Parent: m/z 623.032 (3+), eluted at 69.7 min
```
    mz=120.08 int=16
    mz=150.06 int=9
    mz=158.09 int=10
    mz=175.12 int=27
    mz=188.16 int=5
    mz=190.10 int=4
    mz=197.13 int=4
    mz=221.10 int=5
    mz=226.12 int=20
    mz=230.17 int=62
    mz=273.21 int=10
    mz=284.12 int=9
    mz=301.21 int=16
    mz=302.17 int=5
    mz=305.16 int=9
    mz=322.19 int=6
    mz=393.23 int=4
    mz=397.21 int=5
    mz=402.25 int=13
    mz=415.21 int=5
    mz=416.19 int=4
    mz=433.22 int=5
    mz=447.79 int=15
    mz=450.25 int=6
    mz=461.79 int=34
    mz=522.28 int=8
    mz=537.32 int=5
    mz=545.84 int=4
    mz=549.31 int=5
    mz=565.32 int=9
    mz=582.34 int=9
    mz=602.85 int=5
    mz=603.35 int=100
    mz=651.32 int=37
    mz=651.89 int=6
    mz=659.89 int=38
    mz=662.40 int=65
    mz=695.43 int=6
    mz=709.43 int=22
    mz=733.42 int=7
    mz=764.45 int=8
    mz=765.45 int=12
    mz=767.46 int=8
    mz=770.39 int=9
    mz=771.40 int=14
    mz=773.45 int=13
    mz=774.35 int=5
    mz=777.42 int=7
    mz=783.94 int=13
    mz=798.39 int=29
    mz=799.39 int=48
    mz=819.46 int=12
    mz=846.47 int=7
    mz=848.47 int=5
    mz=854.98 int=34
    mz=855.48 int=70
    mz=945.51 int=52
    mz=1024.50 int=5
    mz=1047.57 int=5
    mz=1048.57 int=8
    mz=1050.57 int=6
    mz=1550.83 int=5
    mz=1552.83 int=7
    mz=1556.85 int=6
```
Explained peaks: y1 175.12, y2 322.19, y3 450.25, y4 549.31, y5 662.40, y6 777.42, y7 848.47, y8 945.51, y9++ 651.89, y10++ 733.42, y11++ 783.94, b1 301.21, b2 402.25, b3 565.32, b4++ 461.79, b6++ 545.84, b7++ 603.35, b8++ 659.89, b9++ 709.43, b10++ 773.45, y1-NH3 158.09, y2-NH3 305.16, y3-NH3 433.22, b10-H2O++ 764.45, a1 273.21, a3 537.32, PAD internal 284.12, PADL internal 397.21, imm F 120.08, intact tag 230.17
Call: [TMT6plex]-ATYK[TMT6plex]PADLVQFR
Confidence in the match: 99%
Modifications: a TMT 6/10/11-plex tag on the N-terminus and a TMT 6/10/11-plex tag on K4
Monoisotopic mass: 1866.0769 Da
Backbone bonds with an ion: 11 of 11
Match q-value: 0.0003
Neutral mass: 1866.074 Da

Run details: Sample from Drosophila melanogaster. Recorded for this sample: run type: fraction series; strain: w1118; material: thorax (skeletal muscle), male; mixed conditions: age 1 week and 8 weeks; fraction: 4. Digested with trypsin. Tandem mass spectra were obtained on Orbitrap Fusion by means of HCD fragmentation.